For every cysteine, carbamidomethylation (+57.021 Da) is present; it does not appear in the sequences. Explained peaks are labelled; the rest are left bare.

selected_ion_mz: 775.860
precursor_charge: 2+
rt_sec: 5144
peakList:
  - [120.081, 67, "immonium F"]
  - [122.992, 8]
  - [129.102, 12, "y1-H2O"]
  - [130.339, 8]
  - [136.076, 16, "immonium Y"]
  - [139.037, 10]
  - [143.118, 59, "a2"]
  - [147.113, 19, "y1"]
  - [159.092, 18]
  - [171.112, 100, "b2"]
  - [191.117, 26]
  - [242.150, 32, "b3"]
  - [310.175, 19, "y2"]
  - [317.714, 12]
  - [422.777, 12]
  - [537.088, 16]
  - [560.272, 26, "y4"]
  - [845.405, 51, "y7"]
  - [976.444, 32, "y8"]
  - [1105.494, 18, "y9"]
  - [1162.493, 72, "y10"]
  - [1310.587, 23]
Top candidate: AVAFGEMGLDYSYK
Chance of being right: 90%
PTMs: none
Elemental formula: C71H103N15O22S
Explained intensity: 80%
From protein: 3'-5' RNA nuclease TATDN2 (TATDN2, Q93075)
Protein's organism: Homo sapiens
Observed mass: 1549.705 Da

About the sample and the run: The sample originates from Homo sapiens. Conditions of this sample: material: cultured cells; fraction: HILIC fraction 11. The enzyme used for digestion was trypsin. Precursor fragmentation: HCD.